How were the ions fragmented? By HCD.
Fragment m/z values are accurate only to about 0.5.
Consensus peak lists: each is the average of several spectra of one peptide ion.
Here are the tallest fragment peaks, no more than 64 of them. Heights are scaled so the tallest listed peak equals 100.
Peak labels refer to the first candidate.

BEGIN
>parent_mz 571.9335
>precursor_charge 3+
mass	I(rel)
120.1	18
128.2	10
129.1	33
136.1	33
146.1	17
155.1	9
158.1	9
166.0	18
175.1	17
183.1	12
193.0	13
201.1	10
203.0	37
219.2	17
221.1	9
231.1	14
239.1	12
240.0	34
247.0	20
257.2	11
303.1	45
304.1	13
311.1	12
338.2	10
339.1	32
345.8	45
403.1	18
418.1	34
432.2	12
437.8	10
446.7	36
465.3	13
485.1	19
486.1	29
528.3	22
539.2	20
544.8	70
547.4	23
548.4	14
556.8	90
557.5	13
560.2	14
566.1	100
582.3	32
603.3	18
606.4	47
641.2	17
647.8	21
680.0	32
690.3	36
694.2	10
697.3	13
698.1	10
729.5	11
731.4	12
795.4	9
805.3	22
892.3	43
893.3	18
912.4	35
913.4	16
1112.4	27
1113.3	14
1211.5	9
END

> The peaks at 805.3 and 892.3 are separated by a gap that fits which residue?
A difference of 87.0 is observed; it matches serine (S), residue mass 87.0.

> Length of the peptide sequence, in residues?
It contains 16 residues.

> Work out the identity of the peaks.
175.1 y1, 303.1 y3, 418.1 y4, 603.3 y6, 690.3 y7, 345.8 y7++, 805.3 y8, 403.1 y8++, 892.3 y9, 446.7 y9++, 528.3 y10++, 1112.4 y11, 556.8 y11++, 1211.5 y12, 606.4 y12++, 680.0 y13++, 729.5 y14++, 257.2 b2, 437.8 y9-H2O++, 239.1 b2-H2O, 240.0 b2-NH3, 338.2 b3-H2O, 339.1 b3-NH3, 485.1 b4-H2O, 486.1 b4-NH3, 641.2 b6-H2O, 697.3 b13-H2O++, 566.1 parent-H2O+++, 136.1 imm. Y, 893.3 y9 isotope, 1113.3 y11 isotope

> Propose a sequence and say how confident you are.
{"QQVM(+15.99)VGYSDSGKDAGR": "99%"}